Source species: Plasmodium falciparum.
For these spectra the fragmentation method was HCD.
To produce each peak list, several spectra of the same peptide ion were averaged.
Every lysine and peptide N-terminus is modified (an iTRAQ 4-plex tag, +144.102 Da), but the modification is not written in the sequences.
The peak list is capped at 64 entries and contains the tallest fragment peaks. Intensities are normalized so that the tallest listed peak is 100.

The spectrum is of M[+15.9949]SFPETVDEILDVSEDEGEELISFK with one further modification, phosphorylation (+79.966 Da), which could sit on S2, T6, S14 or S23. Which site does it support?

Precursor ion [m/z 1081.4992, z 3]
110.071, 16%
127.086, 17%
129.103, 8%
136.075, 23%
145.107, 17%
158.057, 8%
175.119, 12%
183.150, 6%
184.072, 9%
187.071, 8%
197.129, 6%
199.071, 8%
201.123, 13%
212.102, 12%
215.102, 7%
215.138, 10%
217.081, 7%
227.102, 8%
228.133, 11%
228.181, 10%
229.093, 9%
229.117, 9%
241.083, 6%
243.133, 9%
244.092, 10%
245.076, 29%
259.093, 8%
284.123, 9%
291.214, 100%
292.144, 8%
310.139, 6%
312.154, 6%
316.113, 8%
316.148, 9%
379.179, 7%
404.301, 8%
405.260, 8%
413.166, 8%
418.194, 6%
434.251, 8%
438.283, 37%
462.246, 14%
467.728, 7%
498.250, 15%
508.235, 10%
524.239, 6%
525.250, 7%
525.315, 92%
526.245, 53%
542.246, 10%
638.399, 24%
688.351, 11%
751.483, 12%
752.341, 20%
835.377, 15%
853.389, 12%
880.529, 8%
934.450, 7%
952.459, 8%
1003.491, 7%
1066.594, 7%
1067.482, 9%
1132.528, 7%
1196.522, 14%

The peptide is M[+15.9949]SFPETVDEILDVS[+79.9663]EDEGEELISFK; the site is S14. The assignment to S14 agrees with b6 at 853.389, b8 at 1067.482 and b9 at 1196.522, while the assignment to T6 does not. The observation of y3 at 525.315, y4 at 638.399 and y5 at 751.483 is consistent with S14 and inconsistent with S23. Compatible with b3 at 526.245, b5 at 752.341 and b9 at 1196.522: S14. Not compatible: S2.

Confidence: 99%
Assigned peaks: y1 at 291.21 | y3 at 525.32 | b3 at 526.25 | y2 at 438.28 | internal DE at 245.08 | y4 at 638.40 | b5 at 752.34 | tag ion at 145.11 | a3 at 498.25 | b6-H2O at 835.38 | b9 at 1196.52 | b3-CH4SO at 462.25 | internal TV at 201.12 | b6 at 853.39 | y5 at 751.48 | b5-CH4SO at 688.35 | internal EI-CO at 215.14 | internal PETVD at 542.25 | b3-H2O at 508.24 | internal TVD at 316.15 | internal LD at 229.12 | internal EI at 243.13 | b8 at 1067.48 | b1 at 292.14 | internal EG at 187.07 | b7 at 952.46 | internal EGE at 316.11 | internal PE at 227.10 | y6 at 880.53 | internal EE at 259.09 | internal VD at 215.10 | internal DE-CO at 217.08 | b9-CH4SO at 1132.53 | y8 at 1066.59 | b2 at 379.18 | b7-H2O at 934.45 | b8-CH4SO at 1003.49 | internal EE-H2O at 241.08